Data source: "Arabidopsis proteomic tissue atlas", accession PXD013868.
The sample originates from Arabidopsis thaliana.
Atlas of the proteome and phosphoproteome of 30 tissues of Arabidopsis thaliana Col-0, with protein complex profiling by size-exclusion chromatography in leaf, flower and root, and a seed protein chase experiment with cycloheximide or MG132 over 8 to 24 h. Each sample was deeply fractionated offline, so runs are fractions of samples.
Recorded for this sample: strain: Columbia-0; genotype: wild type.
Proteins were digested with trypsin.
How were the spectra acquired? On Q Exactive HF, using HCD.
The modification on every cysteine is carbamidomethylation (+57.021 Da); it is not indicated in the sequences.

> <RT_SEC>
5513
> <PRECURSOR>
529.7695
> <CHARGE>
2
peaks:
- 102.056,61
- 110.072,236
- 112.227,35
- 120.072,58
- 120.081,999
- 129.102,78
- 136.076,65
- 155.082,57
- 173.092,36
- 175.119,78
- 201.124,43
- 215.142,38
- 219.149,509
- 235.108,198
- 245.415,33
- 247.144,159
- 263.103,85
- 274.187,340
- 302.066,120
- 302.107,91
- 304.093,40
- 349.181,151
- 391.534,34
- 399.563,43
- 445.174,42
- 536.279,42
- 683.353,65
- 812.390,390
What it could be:
  FVEFFDVR (near certain, 99%)
PTMs: none | Share of listed intensity explained: 71% | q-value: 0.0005 | Precursor neutral mass: 1057.524 Da
Interpreted peaks:
102.06  immonium E
120.08  immonium F
175.12  y1
219.15  a2
235.11  int(FD-CO)
247.14  b2
263.10  int(FD)
274.19  y2
536.28  y4
683.35  y5
812.39  y6